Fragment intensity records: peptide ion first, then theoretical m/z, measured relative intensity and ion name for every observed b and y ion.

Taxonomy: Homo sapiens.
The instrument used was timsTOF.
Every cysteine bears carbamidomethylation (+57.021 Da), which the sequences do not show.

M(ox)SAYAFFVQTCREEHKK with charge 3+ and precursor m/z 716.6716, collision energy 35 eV
275.208	143	y2
306.112	252	b3
412.267	267	y3
469.175	140	b4
540.212	221	b5
541.309	135	y4
544.269	54	y8^2
608.299	189	y9^2
657.833	236	y10^2
670.352	197	y5
731.367	970	y11^2
804.901	999	y12^2
826.453	158	y6
834.349	350	b7
840.420	537	y13^2
921.951	550	y14^2
937.403	127	b15^2
957.470	150	y15^2
1000.986	189	y16^2
1001.451	67	b16^2
1087.531	187	y8
1215.590	171	y9
1314.658	117	y10
1461.727	148	y11
1679.832	70	y13

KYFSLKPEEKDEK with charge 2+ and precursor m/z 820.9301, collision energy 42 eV
439.234	999	b3
639.350	725	b5
767.445	806	b6
874.415	322	y7
1002.510	548	y8

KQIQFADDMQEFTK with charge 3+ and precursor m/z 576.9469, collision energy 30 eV
248.160	999	y2
370.245	453	b3
395.229	823	y3
498.303	730	b4
524.271	898	y4
539.255	856	b9^2
645.372	218	b5
652.330	336	y5
716.409	252	b6
783.371	562	y6
898.398	596	y7
946.463	512	b8
1013.424	991	y8
1077.503	479	b9
1084.462	176	y9
1334.604	201	b11

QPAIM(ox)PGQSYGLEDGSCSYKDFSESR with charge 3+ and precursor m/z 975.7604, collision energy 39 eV
297.156	696	b3
557.275	848	b5
625.294	515	y5
711.801	939	y12^2
1043.937	565	y18^2
1185.003	999	y21^2
1258.521	717	y22^2
1315.063	686	y23^2

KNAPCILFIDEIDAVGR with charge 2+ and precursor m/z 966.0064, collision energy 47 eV
314.182	742	b3
331.209	811	y3
402.246	475	y4
571.266	860	b5
630.357	623	y6
684.350	999	b6
759.400	228	y7
797.434	247	b7
874.427	702	y8
944.502	643	b8
987.511	475	y9
1057.586	356	b9
1134.579	346	y10
1247.663	208	y11
1360.747	633	y12

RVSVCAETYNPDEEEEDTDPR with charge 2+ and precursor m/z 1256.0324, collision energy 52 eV
272.172	912	y2
488.246	999	y4
603.273	890	y5
802.388	445	b7
1331.523	217	y11

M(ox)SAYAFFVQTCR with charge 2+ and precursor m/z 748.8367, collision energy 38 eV
306.112	124	b3
436.197	230	y3
469.175	211	b4
540.212	328	b5
564.256	551	y4
663.324	999	y5
687.281	98	b6
810.393	682	y6
834.349	175	b7
933.417	36	b8
957.461	190	y7
1028.498	474	y8
1191.562	117	y9

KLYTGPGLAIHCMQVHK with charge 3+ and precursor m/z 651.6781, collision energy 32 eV
242.186	375	b2
284.172	238	y2
383.240	409	y3
405.250	119	b3
470.218	477	y7^2
506.297	449	b4
511.299	102	y4
526.760	471	y8^2
562.279	199	y9^2
563.319	335	b5
576.332	766	b11^2
642.339	999	y5
656.348	590	b12^2
695.858	454	y12^2
724.368	766	y13^2
774.892	562	y14^2
785.897	653	b14^2
802.370	494	y6
830.477	329	b8
835.431	397	b15^2
856.424	647	y15^2
901.514	449	b9
912.966	335	y16^2
939.429	375	y7
1014.598	397	b10
1052.513	290	y8